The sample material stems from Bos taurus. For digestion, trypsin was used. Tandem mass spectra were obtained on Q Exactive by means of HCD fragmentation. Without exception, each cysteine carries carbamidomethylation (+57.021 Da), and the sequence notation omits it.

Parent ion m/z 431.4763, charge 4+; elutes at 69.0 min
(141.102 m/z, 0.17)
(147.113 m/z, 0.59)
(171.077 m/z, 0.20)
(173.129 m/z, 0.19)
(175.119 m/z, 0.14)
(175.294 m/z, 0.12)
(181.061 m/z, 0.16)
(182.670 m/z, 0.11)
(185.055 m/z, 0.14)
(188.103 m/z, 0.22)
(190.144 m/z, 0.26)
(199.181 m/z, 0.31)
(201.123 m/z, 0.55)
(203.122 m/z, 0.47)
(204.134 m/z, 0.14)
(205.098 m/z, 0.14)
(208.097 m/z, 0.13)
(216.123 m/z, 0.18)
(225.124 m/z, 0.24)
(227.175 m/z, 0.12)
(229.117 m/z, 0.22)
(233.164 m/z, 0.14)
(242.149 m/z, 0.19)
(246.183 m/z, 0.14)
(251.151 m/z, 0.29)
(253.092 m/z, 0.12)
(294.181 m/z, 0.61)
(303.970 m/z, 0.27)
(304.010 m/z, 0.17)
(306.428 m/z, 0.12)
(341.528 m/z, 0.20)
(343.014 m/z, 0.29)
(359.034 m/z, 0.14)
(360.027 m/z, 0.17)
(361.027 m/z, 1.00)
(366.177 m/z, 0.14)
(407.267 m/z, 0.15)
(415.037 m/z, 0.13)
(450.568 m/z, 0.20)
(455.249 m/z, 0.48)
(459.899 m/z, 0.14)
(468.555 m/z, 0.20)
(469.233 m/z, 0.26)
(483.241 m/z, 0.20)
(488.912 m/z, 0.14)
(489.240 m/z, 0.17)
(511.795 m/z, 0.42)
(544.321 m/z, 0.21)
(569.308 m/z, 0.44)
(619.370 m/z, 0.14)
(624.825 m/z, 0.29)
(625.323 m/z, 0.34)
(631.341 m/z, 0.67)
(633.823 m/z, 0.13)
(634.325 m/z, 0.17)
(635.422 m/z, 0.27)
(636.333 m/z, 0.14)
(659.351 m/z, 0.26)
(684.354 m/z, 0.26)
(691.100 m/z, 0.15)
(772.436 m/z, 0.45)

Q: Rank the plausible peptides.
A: LQNTEDLHLDHLFK
Confidence in the match: firm
Other candidates: none

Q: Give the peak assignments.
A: 147.113 -> y1, 204.134 -> y3^2+, 225.124 -> b2-17, 242.149 -> b2, 294.181 -> y2, 341.528 -> y8^3+, 366.177 -> DLH internal, 407.267 -> y3, 455.249 -> y7^2+, 511.795 -> y8^2+, 544.321 -> y4, 569.308 -> y9^2+, 624.825 -> y10-18^2+, 625.323 -> y10-17^2+, 633.823 -> y10^2+, 634.325 -> y10^2+ M+1, 659.351 -> y5, 684.354 -> y11^2+, 772.436 -> y6

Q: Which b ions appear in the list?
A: b2.

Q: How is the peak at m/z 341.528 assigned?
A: Ion: y8^3+. m/z: 341.528. Corresponds to the last 8 residues (LHLDHLFK), charge 3+.